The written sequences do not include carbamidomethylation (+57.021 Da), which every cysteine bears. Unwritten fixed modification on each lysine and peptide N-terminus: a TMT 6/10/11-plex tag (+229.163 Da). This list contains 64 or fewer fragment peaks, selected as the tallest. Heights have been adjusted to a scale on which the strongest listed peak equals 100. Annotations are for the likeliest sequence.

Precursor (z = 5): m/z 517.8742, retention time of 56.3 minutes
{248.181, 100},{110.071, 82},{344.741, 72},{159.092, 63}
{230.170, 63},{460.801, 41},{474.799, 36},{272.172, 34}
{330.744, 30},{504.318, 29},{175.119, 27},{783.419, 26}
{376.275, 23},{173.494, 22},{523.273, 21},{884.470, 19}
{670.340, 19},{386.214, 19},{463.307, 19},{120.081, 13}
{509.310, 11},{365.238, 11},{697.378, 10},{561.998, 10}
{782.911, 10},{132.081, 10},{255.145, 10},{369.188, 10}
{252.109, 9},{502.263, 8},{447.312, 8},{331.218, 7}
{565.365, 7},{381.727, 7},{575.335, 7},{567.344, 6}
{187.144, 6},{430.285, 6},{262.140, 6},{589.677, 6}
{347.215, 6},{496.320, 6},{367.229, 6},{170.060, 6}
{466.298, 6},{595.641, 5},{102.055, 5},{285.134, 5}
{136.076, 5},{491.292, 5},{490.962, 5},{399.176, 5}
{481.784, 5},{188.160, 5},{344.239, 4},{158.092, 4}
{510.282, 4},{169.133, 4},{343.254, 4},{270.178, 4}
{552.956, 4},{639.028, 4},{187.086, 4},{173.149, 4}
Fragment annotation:
y(1) +R 175.12
y(2) +P 272.17
y(3) +N 386.21
y(4) +H 523.27
y(4)++ 262.14
y(5) +F 670.34
y(6) +L 783.42
y(7) +T 884.47
b(1) +T 331.22
b(2)++ +K 344.74
b(4)++ +PY 474.80
b(8)++ 697.38
b(10)++ +GN 782.91
y(1)-NH3 158.09
y(2)-NH3 255.15
y(3)-NH3 369.19
y(8)-H2O++ 502.26
b(5)-H2O++ 509.31
int NH 252.11
int FH 285.13
int FHN 399.18
imm(H) 110.07
imm(F) 120.08
imm(Y) 136.08
imm(W) 159.09
whole tag 230.17
Proposed peptides:
1. TKPYSWGDGNHTLFHNPR: secure, 99%
PTMs: only the fixed ones; Theoretical neutral mass: 2584.3341 Da; Precursor mass error: +0.2 ppm; Share of listed intensity explained: 57%; Precursor neutral mass: 2584.335 Da; Residues the ladder does not order: P3-Y4, S5-D8, G9-N10

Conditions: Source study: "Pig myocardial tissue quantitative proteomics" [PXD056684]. Species sampled: Sus scrofa domesticus. Sample conditions: strain: Large White; material: myocardial tissue. Enzyme: trypsin. MS2 spectra: HCD, acquired on Orbitrap Fusion.